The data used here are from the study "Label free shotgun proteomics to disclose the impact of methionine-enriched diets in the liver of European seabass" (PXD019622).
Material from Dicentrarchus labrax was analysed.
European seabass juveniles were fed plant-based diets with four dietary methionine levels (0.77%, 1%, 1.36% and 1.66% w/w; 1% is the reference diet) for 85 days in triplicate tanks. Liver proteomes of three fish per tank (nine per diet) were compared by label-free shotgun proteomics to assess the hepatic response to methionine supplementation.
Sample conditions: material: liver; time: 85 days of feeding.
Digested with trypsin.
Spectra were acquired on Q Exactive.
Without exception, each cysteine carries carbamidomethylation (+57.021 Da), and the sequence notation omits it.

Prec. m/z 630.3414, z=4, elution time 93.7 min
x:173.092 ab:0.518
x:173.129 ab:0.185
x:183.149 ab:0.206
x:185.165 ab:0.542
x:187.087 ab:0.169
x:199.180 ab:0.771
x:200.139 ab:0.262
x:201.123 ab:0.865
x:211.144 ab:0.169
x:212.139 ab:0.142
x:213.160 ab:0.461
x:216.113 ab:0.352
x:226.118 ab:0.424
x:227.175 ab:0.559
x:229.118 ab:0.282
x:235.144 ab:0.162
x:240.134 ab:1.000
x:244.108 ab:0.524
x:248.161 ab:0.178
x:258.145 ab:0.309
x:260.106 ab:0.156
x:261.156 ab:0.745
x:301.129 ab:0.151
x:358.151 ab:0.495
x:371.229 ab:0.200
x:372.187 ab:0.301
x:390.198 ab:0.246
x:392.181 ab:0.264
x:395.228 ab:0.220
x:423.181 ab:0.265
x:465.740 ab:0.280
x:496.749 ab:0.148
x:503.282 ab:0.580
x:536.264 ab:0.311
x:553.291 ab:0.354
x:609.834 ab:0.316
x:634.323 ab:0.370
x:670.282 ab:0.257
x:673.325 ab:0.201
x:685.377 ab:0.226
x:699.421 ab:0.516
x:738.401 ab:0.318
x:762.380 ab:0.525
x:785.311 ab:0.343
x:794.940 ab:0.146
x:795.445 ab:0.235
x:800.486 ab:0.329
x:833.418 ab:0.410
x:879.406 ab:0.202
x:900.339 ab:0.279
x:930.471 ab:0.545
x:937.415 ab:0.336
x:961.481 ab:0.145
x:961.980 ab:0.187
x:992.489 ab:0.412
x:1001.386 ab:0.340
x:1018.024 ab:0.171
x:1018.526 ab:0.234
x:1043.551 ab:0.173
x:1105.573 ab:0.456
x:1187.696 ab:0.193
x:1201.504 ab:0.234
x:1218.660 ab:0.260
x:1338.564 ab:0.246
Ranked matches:
* GTVIIIANHGDRIDIPAGAMLENK (99%)
Molecular formula: C109H184N32O34S; Calculated mass: 2517.3373 Da; Mass error: -0.3 ppm; Intensity explained: 37%; Bonds covered: 12 of 23; Organism: Dicentrarchus labrax
Matched peaks:
- y3-NH3++, 187.087
- int. PAG, 226.118
- b3-H2O, 240.134
- b3, 258.145
- int. GAM, 260.106
- y2, 261.156
- b4, 371.229
- y3-H2O, 372.187
- y3, 390.198
- y9++, 465.740
- y4, 503.282
- y5, 634.323
- b14++, 738.401
- y7, 762.380
- b15++, 794.940
- b15++ 13C, 795.445
- y8, 833.418
- y9, 930.471
- y18++, 961.481
- y18++ 13C, 961.980
- y19++, 1018.024
- y19++ 13C, 1018.526
- y10, 1043.551